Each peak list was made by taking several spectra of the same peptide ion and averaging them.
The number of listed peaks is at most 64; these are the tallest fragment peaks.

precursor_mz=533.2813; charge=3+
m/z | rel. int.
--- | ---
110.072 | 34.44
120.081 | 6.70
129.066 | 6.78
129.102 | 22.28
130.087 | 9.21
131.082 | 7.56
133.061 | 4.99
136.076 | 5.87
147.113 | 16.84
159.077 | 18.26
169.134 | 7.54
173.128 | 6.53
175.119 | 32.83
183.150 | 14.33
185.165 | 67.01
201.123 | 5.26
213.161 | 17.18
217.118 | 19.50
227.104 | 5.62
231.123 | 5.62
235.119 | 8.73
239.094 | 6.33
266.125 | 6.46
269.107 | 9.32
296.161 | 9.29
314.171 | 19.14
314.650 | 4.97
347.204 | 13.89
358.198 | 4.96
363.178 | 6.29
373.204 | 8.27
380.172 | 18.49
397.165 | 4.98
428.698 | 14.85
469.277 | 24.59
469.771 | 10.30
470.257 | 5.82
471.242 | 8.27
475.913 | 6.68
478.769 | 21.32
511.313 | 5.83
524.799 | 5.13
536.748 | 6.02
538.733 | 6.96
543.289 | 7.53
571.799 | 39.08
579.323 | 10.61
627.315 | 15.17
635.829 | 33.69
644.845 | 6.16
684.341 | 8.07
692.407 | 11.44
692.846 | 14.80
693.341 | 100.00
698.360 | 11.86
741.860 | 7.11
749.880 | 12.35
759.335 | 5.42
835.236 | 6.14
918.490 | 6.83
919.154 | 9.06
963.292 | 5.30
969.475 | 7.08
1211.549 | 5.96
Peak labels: 129.066 is internal-GA, 175.119 is y1, 185.165 is a2, 213.161 is b2, 358.198 is y6^2, 470.257 is y9-17^2, 478.769 is y9^2, 543.289 is y10^2, 571.799 is y11^2, 627.315 is y12-17^2, 635.829 is y12^2, 684.341 is y13-18^2, 693.341 is y13^2, 698.360 is y6-17, 749.880 is y14^2
Putative IDs:
* VIN[Deamidated]QGEGAIPARTDR (confidence 99%)
Modified residues: deamidation on N3; Calculated mass: 1596.8220 Da; Matched intensity: 44%; Bonds covered: 8 of 14; Residues whose order the peaks leave open: G7-I9, P10-D14

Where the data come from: Species: Escherichia coli. Frag. method: HCD.